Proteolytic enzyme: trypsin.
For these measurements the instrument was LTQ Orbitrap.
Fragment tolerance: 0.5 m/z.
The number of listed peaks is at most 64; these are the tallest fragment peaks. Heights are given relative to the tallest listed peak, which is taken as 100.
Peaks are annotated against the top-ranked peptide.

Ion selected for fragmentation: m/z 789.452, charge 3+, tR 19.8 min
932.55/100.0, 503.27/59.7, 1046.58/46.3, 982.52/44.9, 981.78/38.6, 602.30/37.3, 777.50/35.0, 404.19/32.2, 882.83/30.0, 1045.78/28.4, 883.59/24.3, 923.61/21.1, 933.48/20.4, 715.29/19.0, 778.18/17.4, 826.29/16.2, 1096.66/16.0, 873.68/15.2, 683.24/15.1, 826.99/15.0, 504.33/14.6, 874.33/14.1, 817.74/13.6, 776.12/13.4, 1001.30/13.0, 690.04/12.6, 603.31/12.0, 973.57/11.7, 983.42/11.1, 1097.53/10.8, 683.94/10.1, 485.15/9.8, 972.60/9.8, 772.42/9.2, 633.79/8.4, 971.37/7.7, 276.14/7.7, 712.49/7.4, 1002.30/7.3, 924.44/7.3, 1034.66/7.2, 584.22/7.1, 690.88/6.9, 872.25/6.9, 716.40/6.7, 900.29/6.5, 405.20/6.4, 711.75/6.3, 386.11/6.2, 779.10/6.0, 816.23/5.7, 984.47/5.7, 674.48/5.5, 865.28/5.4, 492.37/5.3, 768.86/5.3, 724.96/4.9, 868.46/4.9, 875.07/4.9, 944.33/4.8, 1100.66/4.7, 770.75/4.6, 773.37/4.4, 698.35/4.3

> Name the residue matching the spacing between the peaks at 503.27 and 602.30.
The two peaks differ by 99.03; this matches valine (V), residue mass 99.07.

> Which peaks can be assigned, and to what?
276.14  y2 +TR
404.19  y3 +Q
503.27  y4 +V
602.30  y5 +V
715.29  y6 +L
1100.66  y10
772.42  b8
900.29  b10 +GA
971.37  b11 +A
633.79  b14²⁺ +PVV
683.24  b15²⁺ +V
711.75  b16²⁺ +G
776.12  b17²⁺ +Q
826.29  b18²⁺ +T
882.83  b19²⁺ +L
932.55  b20²⁺ +V
982.52  b21²⁺ +V
1046.58  b22²⁺ +Q
1096.66  b23²⁺ +T
386.11  y3-H2O
485.15  y4-H2O
724.96  y14-H2O²⁺
674.48  b15-H2O²⁺
923.61  b20-H2O²⁺
405.20  y3+i
504.33  y4+i
603.31  y5+i
716.40  y6+i
773.37  b8+i

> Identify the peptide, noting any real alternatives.
VKTDGSAIGAAPVVVGQTLVVQTR - 99%

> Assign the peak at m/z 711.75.
The ion at m/z 711.75 is b16²⁺, corresponding to the first 16 residues (VKTDGSAIGAAPVVVG), charge 2+.

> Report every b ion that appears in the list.
b8, b10, b11, b14, b15, b16, b17, b18, b19, b20, b21, b22 and b23.

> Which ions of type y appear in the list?
y2, y3, y4, y5, y6 and y10.